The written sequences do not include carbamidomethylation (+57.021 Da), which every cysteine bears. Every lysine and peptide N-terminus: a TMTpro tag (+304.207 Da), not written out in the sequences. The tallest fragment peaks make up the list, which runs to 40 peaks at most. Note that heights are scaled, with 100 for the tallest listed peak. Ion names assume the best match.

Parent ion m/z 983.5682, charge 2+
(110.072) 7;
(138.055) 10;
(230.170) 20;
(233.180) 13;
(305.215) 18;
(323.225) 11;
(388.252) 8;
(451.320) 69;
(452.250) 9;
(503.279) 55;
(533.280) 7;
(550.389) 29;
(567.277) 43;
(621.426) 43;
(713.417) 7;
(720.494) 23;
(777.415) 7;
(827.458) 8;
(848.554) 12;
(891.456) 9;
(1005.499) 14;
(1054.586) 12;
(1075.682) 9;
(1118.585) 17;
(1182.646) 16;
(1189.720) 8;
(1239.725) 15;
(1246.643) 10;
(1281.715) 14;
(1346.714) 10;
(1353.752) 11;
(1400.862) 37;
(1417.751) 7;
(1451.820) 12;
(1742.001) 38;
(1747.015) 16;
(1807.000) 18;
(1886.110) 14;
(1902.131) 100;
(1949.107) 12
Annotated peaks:
mz,ion
451.320,y(1)
550.389,y(2)
621.426,y(3)
720.494,y(4)
848.554,y(5)
1075.682,y(7)
1189.720,y(8)
452.250,b(1)
567.277,b(2)
777.415,b(4)
891.456,b(5)
1005.499,b(6)
1118.585,b(7)
1246.643,b(8)
503.279,b(2)-CH4SO
713.417,b(4)-CH4SO
827.458,b(5)-CH4SO
1054.586,b(7)-CH4SO
1182.646,b(8)-CH4SO
1281.715,b(9)-CH4SO
1451.820,b(11)-CH4SO
305.215,intact tag
Candidate: M(ox)DPLNNLQVAVK [0.99]
Elemental formula: C74[13C]14H150N18[15N]4O25S
Error: +0.2 ppm
Explained intensity: 56%
Backbone bonds with an ion: 10 of 11
Neutral mass: 1965.122 Da
Order not fixed by the main ion series: P3-L4

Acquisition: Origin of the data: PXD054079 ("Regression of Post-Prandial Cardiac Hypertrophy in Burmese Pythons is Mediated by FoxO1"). The sample was obtained from Python bivittatus. enzyme=trypsin. The data come from Q Exactive HF-X. Charge deconvolution was applied to those fragments whose charge was readable.